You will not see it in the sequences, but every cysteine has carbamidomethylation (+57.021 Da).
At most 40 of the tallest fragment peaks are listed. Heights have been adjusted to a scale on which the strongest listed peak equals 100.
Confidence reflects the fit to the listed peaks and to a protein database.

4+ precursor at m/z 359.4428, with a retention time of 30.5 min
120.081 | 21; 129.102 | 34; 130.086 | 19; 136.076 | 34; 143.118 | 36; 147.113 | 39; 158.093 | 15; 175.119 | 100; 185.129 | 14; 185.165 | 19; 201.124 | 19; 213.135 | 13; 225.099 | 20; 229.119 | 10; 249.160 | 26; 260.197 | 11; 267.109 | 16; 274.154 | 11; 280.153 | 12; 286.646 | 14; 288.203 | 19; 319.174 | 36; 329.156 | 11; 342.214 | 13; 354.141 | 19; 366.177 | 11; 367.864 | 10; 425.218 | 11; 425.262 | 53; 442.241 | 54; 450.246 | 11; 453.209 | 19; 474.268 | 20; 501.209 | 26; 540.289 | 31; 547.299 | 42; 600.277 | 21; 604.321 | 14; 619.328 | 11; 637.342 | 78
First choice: VFSHEVVPDHLR
Match probability: 0.99
Molecular formula: C65H99N19O18
Calculated mass: 1433.7415 Da
Mass error: +0.4 ppm
Matched intensity: 55%
Bond coverage: 7 of 11
Protein: Mediator of RNA polymerase II transcription subunit 8 (MED8, Q96G25)
Precursor neutral mass: 1433.742 Da
Order not fixed by the main ion series: V1-S3, H4-E5
Labelled peaks: 175.119 -> y1, 637.342 -> y5, 425.262 -> y3, 319.174 -> y5^2, 540.289 -> y4, 501.209 -> internal FSHE, 120.081 -> imm(F), 600.277 -> b5, 225.099 -> internal SH, 453.209 -> internal SHEV, 201.124 -> internal EV-CO, 288.203 -> y2, 354.141 -> internal SHE, 267.109 -> internal HE, 158.093 -> y1-NH3, 213.135 -> y3^2, 366.177 -> internal HEV, 619.328 -> y5-H2O, 367.864 -> y9^3, 229.119 -> internal EV

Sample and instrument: Biological source: Homo sapiens. Sample conditions: clinical group: histologically normal; time: adult; material: CD4+ T cells; extract: basic reversed-phase peptide fractionation; method: basic reversed-phase fractionation, LTQ Orbitrap Elite; fraction: 12. Peptides were fragmented with HCD.